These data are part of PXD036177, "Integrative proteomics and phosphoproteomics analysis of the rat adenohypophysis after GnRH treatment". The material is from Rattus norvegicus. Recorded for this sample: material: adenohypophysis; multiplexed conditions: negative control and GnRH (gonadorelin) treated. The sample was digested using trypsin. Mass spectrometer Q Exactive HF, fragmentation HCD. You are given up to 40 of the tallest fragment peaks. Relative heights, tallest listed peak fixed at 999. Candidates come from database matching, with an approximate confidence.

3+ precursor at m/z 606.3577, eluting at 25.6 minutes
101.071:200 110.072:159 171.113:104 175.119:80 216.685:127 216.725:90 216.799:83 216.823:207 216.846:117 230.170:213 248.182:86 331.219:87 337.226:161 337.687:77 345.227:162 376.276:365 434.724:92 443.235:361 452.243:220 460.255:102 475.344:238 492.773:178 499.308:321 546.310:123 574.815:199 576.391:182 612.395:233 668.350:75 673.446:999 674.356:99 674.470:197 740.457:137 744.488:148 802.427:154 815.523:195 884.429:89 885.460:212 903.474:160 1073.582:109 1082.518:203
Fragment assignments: 376.276: y1, 475.344: y2, 576.391: y3, 673.446: y4, 337.226: y4^2, 744.488: y5, 815.523: y6, 331.219: b1, 546.310: b3, 802.427: b5, 903.474: b6, 1073.582: b8, 885.460: b6-H2O, 171.113: internal VA, 101.071: imm. Q, 230.170: whole tag
Interpretation: (tmt)-TTNQQTVAAPTVK(tmt)
P(correct): 99%
Share of listed intensity explained: 50%
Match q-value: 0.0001
Residues whose order the peaks leave open: T2-N3